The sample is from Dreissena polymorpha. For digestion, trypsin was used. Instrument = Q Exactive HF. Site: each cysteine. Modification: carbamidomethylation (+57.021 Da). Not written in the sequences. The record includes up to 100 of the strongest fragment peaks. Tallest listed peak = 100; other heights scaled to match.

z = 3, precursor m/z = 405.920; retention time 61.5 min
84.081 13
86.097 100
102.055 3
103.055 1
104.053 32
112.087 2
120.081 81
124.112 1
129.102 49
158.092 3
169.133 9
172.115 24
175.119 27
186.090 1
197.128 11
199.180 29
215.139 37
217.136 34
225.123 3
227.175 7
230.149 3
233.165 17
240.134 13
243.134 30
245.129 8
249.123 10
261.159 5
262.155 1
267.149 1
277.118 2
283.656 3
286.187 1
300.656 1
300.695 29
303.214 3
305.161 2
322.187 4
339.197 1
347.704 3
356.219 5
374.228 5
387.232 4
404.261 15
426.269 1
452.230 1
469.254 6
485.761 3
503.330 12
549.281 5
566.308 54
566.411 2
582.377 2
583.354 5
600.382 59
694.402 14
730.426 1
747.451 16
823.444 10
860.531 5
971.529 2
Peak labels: y1 +R 175.119 | y2 +K 303.214 | y3 +T 404.261 | y4 +V 503.330 | y5 +P 600.382 | y5²⁺ 300.695 | y6 +F 747.451 | y6²⁺ 374.228 | y7 +L 860.531 | b2 +LL 227.175 | b3 +E 356.219 | y1-NH3 158.092 | y2-NH3 286.187 | y3-NH3 387.232 | y5-H2O 582.377 | y5-NH3 583.354 | y6-NH3 730.426 | a2 199.180 | int(PV-CO) 169.133 | int(PV) 197.128 | int(LE-CO) 215.139 | int(LE-H2O) 225.123 | int(TK) 230.149 | int(LF-CO) 233.165 | int(LE) 243.134 | int(FP) 245.129 | int(LF) 261.159 | int(PVTK) 426.269 | imm(K-NH3) 84.081 | imm(L/I) 86.097 | imm(E) 102.055 | imm(R-NH3) 112.087 | imm(F) 120.081
Shortlist:
#1 LLELFPVTKR, 0.99
Molecular formula: C58H98N14O14
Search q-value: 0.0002
Protein: W2 domain-containing protein (DPMN_001993, A0A9D4MLZ7)
Location: 269-278
Organism: Dreissena polymorpha